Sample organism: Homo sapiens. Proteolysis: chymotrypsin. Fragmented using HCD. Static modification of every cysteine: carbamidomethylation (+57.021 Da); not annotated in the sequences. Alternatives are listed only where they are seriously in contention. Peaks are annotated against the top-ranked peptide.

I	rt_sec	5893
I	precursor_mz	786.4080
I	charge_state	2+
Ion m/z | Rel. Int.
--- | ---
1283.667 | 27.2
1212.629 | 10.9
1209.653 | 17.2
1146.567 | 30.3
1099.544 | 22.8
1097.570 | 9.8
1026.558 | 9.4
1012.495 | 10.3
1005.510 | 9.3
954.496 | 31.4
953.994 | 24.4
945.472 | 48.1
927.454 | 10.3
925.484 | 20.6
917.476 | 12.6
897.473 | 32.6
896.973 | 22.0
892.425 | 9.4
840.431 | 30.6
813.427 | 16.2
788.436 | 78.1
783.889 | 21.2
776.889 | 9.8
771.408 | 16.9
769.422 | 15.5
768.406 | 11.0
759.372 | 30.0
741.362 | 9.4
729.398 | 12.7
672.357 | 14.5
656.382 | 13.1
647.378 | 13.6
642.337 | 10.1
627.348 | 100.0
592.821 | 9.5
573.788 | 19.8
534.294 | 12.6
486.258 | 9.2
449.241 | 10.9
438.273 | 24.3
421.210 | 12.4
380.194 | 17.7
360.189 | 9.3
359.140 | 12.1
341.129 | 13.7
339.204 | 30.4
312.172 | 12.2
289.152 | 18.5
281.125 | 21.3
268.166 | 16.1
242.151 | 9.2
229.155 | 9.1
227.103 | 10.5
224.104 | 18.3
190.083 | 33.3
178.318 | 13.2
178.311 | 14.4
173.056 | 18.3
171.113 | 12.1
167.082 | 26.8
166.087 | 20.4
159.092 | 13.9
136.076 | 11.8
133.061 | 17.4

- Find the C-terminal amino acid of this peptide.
  Asparagine, written N.

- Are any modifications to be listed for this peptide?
  No, none to report.

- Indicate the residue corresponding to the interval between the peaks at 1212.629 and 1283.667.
  The observed gap, 71.038, agrees with the residue mass of alanine (A), 71.037.

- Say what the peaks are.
  133.061 -> y1 | 159.092 -> imm(W) | 173.056 -> y2-NH3 | 190.083 -> y2 | 242.151 -> int GLA | 268.166 -> int PGL | 289.152 -> y3 | 339.204 -> int PGLA | 360.189 -> y4 | 438.273 -> int PGLAV | 486.258 -> int KEDL | 627.348 -> y7 | 642.337 -> b12^2 | 672.357 -> b6 | 813.427 -> y8 | 917.476 -> a8 | 927.454 -> b8-H2O | 945.472 -> b8 | 1099.544 -> b10 | 1212.629 -> b11 | 1283.667 -> b12

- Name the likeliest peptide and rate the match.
  #1 SVKEDLSWPGLAVGN (prob. 0.99)

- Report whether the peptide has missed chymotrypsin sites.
  The count is 2, after L6 and L11.